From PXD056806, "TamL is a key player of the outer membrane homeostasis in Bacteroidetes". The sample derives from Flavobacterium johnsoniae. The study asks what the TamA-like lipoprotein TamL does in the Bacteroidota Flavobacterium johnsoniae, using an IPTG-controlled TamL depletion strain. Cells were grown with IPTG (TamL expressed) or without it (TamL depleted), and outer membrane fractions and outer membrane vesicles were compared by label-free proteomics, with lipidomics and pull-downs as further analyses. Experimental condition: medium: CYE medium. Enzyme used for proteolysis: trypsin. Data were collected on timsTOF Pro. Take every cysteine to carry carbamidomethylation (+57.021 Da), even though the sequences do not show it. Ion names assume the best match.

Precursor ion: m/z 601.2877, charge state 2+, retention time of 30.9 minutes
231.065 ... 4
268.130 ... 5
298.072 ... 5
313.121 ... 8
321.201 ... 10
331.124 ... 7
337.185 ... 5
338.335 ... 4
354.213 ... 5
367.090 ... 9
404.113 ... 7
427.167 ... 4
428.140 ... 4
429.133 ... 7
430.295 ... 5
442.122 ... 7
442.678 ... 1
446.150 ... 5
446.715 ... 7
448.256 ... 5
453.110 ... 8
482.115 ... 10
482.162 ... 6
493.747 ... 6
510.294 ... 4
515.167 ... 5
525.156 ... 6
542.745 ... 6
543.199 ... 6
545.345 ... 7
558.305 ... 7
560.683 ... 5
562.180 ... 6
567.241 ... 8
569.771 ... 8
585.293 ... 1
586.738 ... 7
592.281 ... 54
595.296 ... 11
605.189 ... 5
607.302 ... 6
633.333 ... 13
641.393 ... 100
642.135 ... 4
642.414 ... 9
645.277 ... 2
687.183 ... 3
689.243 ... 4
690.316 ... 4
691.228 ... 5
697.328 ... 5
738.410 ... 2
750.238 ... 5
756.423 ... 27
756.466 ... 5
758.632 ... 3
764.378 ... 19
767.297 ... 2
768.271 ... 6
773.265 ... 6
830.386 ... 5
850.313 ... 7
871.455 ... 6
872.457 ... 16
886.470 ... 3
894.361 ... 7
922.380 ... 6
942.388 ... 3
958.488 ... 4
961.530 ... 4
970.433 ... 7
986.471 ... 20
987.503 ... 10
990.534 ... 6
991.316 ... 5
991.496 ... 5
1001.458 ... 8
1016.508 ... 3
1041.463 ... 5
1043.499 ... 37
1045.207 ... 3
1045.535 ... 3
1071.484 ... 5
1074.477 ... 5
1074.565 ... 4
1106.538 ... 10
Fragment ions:
mz,ion
321.201,y6²⁺
331.124,b4
428.140,b5-H2O
429.133,b5-NH3
430.295,y4
446.150,b5
493.747,y9²⁺
592.281,precursor-H2O²⁺
641.393,y6
738.410,y7-H2O
756.423,y7
871.455,y8
942.388,b10
986.471,y9
1043.499,y10
Assignment: GTGN(+0.98)DDPNGLLK
Reliability: confident, 99%
Modifications: deamidation on N4
Precursor error: -1.2 ppm
Bonds covered: 7 of 11
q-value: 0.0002
Source protein: Starch-binding associating with outer membrane (SAMN05444388_101373, A0A1M5GES7)
Residues: 360-371
Neutral mass: 1200.561 Da